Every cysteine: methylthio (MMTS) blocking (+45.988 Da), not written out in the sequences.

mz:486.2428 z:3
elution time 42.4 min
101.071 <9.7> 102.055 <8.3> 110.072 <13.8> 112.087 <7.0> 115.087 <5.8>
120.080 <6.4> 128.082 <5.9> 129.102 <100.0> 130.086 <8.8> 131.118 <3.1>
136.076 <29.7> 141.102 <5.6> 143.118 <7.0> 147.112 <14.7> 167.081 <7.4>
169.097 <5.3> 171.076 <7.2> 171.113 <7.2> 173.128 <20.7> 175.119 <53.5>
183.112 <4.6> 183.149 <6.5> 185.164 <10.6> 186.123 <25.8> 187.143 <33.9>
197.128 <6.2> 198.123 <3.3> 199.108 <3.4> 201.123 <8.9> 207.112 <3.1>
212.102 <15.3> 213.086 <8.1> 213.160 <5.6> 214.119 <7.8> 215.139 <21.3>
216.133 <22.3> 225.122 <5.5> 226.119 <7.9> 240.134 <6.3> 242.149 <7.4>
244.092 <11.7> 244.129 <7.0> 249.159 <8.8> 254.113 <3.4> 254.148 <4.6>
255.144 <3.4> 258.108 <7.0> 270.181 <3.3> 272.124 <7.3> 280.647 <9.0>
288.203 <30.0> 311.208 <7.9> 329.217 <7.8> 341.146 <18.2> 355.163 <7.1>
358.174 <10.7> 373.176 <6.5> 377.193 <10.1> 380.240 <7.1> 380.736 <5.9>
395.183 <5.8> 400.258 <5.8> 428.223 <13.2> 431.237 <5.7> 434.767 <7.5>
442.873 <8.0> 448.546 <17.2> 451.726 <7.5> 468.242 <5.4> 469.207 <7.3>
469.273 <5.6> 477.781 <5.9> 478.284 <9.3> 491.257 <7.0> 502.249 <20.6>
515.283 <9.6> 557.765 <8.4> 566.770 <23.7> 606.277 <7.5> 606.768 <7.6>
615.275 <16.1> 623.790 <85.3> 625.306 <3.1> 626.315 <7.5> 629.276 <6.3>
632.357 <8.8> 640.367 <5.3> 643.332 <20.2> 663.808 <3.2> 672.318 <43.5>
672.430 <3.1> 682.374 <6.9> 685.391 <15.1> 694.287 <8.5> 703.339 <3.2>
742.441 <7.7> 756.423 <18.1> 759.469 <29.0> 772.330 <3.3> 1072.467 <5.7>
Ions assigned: {"y1": 175.119, "y4 2+": 280.647, "y6 2+": 395.183, "y7 2+": 451.726, "y8 2+": 502.249, "y9 2+": 566.770, "y10 2+": 623.790, "y11 2+": 672.318, "y11 3+": 448.546, "y6-NH3": 772.330, "y9-H2O 2+": 557.765, "y10-NH3 2+": 615.275, "y11-NH3 2+": 663.808, "a2": 183.149, "internal PNE": 341.146, "E immonium": 102.055, "R-NH3 immonium": 112.087}
Leading candidate: LPNETINDRNDR - almost certain
Elemental formula: C58H97N21O23; Calculated monoisotopic mass: 1455.7066 Da; Precursor error: -0.0 ppm; Matched intensity: 28%; Backbone bonds with an ion: 8 of 11; Protein match: Exosome complex exonuclease DIS3 (DIS3, Q08162); Organism: Saccharomyces cerevisiae; Measured neutral mass: 1455.707 Da; Stretches of unproven order: N7-D8, R9-D11

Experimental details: The specimen is from Saccharomyces cerevisiae. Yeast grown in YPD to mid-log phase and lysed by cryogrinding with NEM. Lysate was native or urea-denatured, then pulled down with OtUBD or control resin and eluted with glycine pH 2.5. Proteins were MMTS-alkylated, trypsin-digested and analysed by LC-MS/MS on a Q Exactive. Experimental condition: material: whole cell lysate, affinity pulldown eluate; medium: YPD; time: mid-exponential phase. The enzyme used for digestion was trypsin. Instrument of acquisition: Q Exactive.